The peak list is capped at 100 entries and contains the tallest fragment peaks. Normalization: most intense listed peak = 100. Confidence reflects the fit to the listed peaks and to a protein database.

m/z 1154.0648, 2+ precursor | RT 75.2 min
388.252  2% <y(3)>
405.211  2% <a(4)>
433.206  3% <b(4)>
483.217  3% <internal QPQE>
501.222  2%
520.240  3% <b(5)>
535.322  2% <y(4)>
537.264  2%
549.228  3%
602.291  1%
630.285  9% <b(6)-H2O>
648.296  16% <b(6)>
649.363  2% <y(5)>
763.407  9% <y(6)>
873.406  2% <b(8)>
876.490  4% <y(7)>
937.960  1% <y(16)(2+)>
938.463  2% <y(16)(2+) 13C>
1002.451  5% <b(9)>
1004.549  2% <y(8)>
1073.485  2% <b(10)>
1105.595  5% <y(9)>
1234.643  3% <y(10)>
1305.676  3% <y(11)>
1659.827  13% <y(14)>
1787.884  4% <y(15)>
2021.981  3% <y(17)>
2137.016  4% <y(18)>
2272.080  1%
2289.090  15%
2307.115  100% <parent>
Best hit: AVDFSQPQEAETQINNFIQK (99%)
Modified residues: none; Intensity explained: 89%; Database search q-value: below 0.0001; Residues whose order the peaks leave open: A1-V2, P7-Q8, I18-K20

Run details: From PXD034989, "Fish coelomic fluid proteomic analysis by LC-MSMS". Digestion: trypsin. MS used: timsTOF Pro.